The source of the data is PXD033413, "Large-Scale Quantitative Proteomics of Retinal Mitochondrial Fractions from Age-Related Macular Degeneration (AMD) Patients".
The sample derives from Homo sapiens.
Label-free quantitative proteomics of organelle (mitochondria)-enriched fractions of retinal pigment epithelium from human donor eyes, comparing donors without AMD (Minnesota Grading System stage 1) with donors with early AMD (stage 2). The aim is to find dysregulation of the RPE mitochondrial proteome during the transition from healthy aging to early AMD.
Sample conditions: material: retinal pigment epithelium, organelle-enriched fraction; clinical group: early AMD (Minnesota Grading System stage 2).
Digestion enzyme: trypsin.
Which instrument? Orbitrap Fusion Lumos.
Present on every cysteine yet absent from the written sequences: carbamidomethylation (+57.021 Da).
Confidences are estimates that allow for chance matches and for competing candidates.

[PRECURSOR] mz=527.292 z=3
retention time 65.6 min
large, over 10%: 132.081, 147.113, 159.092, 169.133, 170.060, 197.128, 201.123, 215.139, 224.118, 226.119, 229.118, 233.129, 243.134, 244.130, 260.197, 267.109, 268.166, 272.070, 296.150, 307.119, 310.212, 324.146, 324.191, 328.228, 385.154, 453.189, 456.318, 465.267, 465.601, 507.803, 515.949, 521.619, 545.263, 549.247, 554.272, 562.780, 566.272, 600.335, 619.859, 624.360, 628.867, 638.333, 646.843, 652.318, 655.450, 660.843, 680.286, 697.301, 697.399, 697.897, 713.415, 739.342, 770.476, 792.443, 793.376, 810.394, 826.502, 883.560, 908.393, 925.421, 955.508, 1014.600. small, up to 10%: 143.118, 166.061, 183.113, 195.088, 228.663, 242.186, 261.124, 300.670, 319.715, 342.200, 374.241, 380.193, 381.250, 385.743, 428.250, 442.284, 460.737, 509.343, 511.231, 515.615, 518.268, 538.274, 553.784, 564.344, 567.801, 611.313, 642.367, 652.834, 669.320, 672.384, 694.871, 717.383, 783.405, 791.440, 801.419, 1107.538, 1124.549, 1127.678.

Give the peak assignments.
147.113 is y1+, 260.197 is y2+, 456.318 is y4+, 228.663 is y4++, 655.450 is y6+, 328.228 is y6++, 770.476 is y7+, 385.743 is y7++, 883.560 is y8+, 442.284 is y8++, 1014.600 is y9+, 507.803 is y9++, 1127.678 is y10+, 564.344 is y10++, 628.867 is y11++, 697.399 is y12++, 465.267 is y12+++, 324.146 is b2+, 453.189 is b3+, 566.272 is b4+, 810.394 is b6+, 925.421 is b7+, 1124.549 is b9+, 562.780 is b9++, 611.313 is b10++, 660.843 is b11++, 717.383 is b12++, 242.186 is y2-H2O+, 319.715 is y6-NH3++, 619.859 is y11-H2O++, 1107.538 is b9-NH3+, 554.272 is b9-NH3++, 296.150 is a2+, 538.274 is a4+, 521.619 is parent-NH3+++, 169.133 is int(PV-CO), 197.128 is int(PV), 215.139 is int(EL-CO), 243.134 is int(EL), 244.130 is int(DK), 267.109 is int(HE), 268.166 is int(APV), 310.212 is int(PVL), 380.193 is int(HEL), 381.250 is int(APVL), 428.250 is int(LDKA), 511.231 is int(HELM), 159.092 is immonium W, 465.601 is y12+++ 13C, 697.897 is y12++ 13C

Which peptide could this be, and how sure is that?
WHELMLDKAPVLK (secure, 99%)
Probable second peptide in the scan: EVLLPEVGAK, charge 2, m/z 527.81; its peaks: 229.118 is b2+, 342.200 is b3+, 374.241 is y4+, 600.335 is y6+, 713.415 is y7+, 826.502 is y8+